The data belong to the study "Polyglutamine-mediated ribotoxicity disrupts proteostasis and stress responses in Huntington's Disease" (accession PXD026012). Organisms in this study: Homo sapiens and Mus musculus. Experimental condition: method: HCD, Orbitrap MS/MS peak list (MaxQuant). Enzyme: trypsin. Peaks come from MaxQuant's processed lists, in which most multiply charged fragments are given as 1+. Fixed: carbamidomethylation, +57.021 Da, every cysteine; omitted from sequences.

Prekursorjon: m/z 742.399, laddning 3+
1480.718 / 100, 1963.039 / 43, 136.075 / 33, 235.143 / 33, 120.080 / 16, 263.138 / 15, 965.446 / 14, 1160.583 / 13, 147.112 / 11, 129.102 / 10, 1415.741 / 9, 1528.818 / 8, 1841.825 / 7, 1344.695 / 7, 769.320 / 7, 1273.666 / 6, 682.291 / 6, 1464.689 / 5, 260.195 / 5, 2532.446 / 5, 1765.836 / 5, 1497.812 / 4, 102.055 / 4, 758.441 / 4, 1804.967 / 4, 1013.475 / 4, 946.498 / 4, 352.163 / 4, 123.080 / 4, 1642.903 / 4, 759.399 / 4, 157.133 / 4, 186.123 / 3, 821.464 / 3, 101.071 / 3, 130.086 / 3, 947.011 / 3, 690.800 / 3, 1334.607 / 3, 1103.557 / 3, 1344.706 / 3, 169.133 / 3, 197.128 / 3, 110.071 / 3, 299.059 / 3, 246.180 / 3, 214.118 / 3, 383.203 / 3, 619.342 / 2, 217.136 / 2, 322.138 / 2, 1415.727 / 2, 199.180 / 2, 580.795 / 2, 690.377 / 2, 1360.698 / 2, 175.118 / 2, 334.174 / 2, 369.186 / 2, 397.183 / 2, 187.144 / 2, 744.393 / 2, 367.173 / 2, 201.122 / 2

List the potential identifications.
#1 YVASYLLAALGGNSSPSAKDIK (prob. 0.99)

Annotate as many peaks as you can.
* 147.11 = y1
* 260.20 = y2
* 758.44 = y7
* 1103.56 = y11
* 1160.58 = y12
* 580.80 = y12^2
* 1273.67 = y13
* 1344.71 = y14
* 1415.74 = y15
* 1528.82 = y16
* 821.46 = y17^2
* 1804.97 = y18
* 946.50 = y19^2
* 1963.04 = y20
* 263.14 = b2
* 334.17 = b3
* 129.10 = y1-H2O
* 130.09 = y1-NH3
* 235.14 = a2
* 322.14 = int. ASY
* 136.08 = Y immonium

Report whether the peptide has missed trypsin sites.
Uncut after K19; total 1.

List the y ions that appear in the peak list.
y1, y2, y7, y11, y12, y13, y14, y15, y16, y17, y18, y19 and y20.

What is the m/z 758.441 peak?
Ion y7 is the peak at m/z 758.441: the last 7 residues (PSAKDIK), charge 1+.